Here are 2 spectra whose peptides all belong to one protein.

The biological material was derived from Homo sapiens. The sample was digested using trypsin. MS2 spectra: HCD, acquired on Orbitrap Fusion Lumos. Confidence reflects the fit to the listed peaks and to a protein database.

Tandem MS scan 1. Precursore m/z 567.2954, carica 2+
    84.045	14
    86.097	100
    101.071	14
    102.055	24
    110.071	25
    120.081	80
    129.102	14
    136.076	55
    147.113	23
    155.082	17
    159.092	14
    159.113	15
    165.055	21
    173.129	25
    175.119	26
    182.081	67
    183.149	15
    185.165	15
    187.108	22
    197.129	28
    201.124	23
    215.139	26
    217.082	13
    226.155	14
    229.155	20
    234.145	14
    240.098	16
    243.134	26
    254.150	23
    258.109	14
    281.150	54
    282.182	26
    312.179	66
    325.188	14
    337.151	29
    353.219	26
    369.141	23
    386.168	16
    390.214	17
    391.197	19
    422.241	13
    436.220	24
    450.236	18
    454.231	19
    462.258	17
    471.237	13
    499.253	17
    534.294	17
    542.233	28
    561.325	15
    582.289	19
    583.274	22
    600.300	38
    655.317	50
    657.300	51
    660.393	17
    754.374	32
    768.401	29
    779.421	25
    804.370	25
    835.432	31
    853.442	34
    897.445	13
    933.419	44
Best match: QEQLTPGVVY 99%
Peaks accounted for:
ion	m/z
y1	182.081
y2	281.150
y5	534.294
b2	258.109
b3	386.168
b4	499.253
b5	600.300
b7	754.374
b8	853.442
b2-H2O	240.098
b3-NH3	369.141
b5-H2O	582.289
b5-NH3	583.274
b8-H2O	835.432
a1	101.071
int. PGV	254.150
int. PGVV	353.219
Imm-E-H2O	84.045
Imm-L/I	86.097
Imm-E	102.055
Imm-Y	136.076

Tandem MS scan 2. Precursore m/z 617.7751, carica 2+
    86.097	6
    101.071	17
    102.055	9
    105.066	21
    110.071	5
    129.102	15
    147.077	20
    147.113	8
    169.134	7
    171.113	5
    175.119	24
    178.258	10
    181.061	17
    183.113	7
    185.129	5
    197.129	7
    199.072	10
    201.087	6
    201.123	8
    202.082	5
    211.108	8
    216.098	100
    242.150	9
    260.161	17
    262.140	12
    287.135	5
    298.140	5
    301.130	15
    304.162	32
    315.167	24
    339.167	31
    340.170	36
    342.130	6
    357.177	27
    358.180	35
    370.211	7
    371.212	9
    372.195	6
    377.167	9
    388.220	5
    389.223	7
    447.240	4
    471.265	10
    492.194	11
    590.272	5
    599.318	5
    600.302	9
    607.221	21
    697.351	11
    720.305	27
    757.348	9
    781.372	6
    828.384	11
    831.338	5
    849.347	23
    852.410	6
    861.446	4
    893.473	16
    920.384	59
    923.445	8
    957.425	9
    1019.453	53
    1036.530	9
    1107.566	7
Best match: SQVAELN[Deamidated]DDDK 99%
Peaks accounted for:
ion	m/z
y1	147.113
y2	262.140
y3	377.167
y4	492.194
y5	607.221
y6	720.305
y7	849.347
y8	920.384
y9	1019.453
b2	216.098
b3	315.167
y1-H2O	129.102
y7-H2O	831.338
b2-NH3	199.072
b3-NH3	298.140
Imm-L/I	86.097
Imm-Q	101.071
Imm-E	102.055

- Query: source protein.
  MKI67 FHA domain-interacting nucleolar phosphoprotein (NIFK, Q9BYG3).

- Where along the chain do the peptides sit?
  QEQLTPGVVY (39-48), SQVAELNDDDK (247-257).

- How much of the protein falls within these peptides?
  A total of 21 of 293 residues (7%).